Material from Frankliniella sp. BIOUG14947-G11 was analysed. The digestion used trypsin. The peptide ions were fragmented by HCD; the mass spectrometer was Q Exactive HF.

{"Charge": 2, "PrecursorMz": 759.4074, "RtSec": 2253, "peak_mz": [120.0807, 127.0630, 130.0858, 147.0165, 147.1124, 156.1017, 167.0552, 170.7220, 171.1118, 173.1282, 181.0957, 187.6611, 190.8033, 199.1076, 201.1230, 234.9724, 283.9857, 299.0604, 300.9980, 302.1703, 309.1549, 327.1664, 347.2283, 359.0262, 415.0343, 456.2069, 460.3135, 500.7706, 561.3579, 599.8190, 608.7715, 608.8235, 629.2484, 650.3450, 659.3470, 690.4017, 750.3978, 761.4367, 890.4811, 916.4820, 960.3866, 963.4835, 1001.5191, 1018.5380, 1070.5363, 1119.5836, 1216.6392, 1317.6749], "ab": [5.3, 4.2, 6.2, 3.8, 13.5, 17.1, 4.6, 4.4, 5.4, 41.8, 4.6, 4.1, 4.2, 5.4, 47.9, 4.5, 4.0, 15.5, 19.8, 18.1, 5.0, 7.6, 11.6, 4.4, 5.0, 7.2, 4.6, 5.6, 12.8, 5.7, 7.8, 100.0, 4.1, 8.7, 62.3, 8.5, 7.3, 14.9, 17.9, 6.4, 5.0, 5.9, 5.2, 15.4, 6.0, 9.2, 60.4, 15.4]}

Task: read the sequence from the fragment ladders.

The uncharged mass of the precursor at m/z 759.4074 (2+) is 1516.800 Da.

y ions: C-terminus first, starting mass water plus a proton (19.018):
y1 147.1124: +128.0946 = K
y(n) 347.2283: +200.1159 = a gap that could be L/I + S, or T + V
y(n) 460.3135: +113.0852 = L/I
y(n) 561.3579: +101.0444 = T
y(n) 690.4017: +129.0438 = E
y(n) 761.4367: +71.0350 = A
y(n) 890.4811: +129.0444 = E
y(n) 1018.5380: +128.0569 = Q
y(n) 1119.5836: +101.0456 = T
y(n) 1216.6392: +97.0556 = P
y(n) 1317.6749: +101.0357 = T
Difference between MH+ and the last y ion: 200.13 = a gap that could be L/I + S, or T + V

b series, N-terminal residue first, counted from a proton (1.007):
b2 201.1230: +200.1157 = a gap that could be L/I + S, or T + V
b3 302.1703: +101.0473 = T

What the steps support is <200.1157>TPTQEAETL<200.1159>K; they leave the rest open. Any L could be I.

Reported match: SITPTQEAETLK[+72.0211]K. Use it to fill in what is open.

Gap 200.1157 -> SI (200.116)
Gap 200.1159 -> K[+72.0211] (200.116)
Peptide mass: 1516.798 Da (calculated).

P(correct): 90%
Peak labels: y1-NH3 (130.0858); y1 (147.1124); TP-CO internal (171.1118); a2 (173.1282); TP-H2O internal (181.0957); TP internal (199.1076); b2 (201.1230); b3 (302.1703); PTQ-H2O internal (309.1549); PTQ internal (327.1664); y2 (347.2283); PTQE internal (456.2069); y3 (460.3135); y8-H2O++ (500.7706); y4 (561.3579); y10-H2O++ (599.8190); y10++ (608.8235); y11-H2O++ (650.3450); y11++ (659.3470); y5 (690.4017); precursor-H2O++ (750.3978); y6 (761.4367); y7 (890.4811); y8-NH3 (1001.5191); y8 (1018.5380); y9 (1119.5836); y10 (1216.6392); y11 (1317.6749)